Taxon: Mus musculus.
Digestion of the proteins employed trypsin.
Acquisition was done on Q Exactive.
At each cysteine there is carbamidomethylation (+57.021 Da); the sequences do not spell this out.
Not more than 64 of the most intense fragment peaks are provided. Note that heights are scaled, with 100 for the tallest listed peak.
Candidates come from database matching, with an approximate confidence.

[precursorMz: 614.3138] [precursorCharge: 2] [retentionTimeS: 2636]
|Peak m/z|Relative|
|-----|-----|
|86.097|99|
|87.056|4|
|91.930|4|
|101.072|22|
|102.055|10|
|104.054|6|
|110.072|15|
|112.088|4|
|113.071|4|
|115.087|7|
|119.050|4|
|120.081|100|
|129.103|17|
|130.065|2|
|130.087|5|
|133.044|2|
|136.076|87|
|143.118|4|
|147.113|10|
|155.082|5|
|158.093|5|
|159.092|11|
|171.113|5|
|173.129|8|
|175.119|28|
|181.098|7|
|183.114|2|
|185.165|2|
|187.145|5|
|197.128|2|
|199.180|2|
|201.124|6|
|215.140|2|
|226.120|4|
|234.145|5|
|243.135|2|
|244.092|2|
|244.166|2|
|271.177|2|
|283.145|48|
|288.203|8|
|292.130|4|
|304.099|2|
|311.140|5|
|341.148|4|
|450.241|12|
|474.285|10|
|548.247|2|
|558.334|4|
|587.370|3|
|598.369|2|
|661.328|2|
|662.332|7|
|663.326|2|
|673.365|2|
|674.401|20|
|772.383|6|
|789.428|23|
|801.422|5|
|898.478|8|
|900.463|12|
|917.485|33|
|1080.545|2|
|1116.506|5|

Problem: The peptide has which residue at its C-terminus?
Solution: Arginine, i.e. R.

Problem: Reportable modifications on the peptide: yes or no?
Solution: Negative.

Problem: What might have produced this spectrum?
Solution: FYQDSLWLR (prob. 99%)

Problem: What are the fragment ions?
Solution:
mz,ion
86.097,L/I immonium
101.072,Q immonium
112.088,R-NH3 immonium
120.081,F immonium
136.076,Y immonium
158.093,y1-NH3
159.092,W immonium
173.129,SL-CO internal
175.119,y1
183.114,SL-H2O internal
201.124,SL internal
244.092,QD internal
271.177,y2-NH3
283.145,a2
288.203,y2
292.130,YQ internal
311.140,b2
450.241,y7-H2O(2+)
474.285,y3
587.370,y4
674.401,y5
789.428,y6
900.463,y7-NH3
917.485,y7
1080.545,y8

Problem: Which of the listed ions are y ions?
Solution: y1, y2, y3, y4, y5, y6, y7 and y8.